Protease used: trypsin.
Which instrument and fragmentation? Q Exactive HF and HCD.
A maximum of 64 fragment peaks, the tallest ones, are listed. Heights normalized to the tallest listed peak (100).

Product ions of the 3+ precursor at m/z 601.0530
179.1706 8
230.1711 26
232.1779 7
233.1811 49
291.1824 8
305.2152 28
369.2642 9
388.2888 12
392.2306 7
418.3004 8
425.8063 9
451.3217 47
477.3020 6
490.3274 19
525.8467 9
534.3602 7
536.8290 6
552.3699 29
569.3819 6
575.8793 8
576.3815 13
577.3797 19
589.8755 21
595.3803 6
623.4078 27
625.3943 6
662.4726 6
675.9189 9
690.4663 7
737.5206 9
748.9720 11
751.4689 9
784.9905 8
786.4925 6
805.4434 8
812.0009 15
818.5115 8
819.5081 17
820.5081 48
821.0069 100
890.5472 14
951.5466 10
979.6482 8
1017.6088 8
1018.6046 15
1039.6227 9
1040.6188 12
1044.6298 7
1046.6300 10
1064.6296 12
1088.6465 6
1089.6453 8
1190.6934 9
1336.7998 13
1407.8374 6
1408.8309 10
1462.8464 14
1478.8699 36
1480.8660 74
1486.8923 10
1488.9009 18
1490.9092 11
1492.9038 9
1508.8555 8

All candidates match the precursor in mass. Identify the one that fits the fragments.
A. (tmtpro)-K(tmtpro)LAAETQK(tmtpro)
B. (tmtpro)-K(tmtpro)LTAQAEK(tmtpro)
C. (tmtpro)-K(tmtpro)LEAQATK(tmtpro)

The answer is C. The number of matched b and y ions is 7 for A, 8 for B and 15 for C.

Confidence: 0.99
Labelled peaks: 451.3217 y1; 552.3699 y2; 623.4078 y3; 751.4689 y4; 951.5466 y6; 1064.6296 y7; 737.5206 b1; 369.2642 b1(2+); 425.8063 b2(2+); 979.6482 b3; 490.3274 b3(2+); 525.8467 b4(2+); 589.8755 b5(2+); 625.3943 b6(2+); 675.9189 b7(2+); 534.3602 y2-H2O; 1046.6300 y7-H2O; 595.3803 parent-NH3(3+); 305.2152 tag ion